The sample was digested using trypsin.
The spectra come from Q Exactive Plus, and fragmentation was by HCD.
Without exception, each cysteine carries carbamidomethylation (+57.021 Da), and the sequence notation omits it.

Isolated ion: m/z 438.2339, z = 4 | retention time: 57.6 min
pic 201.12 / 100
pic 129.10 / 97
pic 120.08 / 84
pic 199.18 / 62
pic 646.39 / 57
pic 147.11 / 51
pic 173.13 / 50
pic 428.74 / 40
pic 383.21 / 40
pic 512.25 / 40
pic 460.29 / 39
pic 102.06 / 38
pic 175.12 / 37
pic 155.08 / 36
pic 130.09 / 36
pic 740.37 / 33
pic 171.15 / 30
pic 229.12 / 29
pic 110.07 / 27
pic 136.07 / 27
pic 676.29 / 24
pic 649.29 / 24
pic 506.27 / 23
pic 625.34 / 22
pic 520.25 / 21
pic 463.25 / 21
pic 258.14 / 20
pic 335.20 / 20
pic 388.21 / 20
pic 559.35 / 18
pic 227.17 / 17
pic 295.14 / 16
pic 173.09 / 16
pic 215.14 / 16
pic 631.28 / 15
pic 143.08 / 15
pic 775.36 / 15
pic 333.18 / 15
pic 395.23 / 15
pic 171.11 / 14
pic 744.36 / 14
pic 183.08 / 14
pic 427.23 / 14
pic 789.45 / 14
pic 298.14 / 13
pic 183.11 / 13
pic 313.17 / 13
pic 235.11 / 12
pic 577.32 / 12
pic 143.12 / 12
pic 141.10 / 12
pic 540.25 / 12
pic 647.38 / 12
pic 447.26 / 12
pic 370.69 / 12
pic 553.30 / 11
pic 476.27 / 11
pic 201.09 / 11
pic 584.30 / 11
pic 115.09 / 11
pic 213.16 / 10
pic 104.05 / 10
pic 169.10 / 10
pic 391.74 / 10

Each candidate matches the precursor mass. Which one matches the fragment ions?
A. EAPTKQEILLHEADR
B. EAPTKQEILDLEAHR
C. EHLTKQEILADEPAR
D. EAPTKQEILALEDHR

Which one? B, EAPTKQEILDLEAHR. The b and y ion matches total 6 for A, 9 for B, 1 for C and 6 for D.

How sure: confident
Peaks accounted for:
102.06 → a1
110.07 → immonium H
173.09 → a2
175.12 → y1
183.08 → b2-H2O
201.09 → b2
298.14 → b3
313.17 → y5 2+
370.69 → y6 2+
383.21 → y3
388.21 → y13 4+
427.23 → y7 2+
512.25 → y4
584.30 → PTKQE internal
625.34 → y5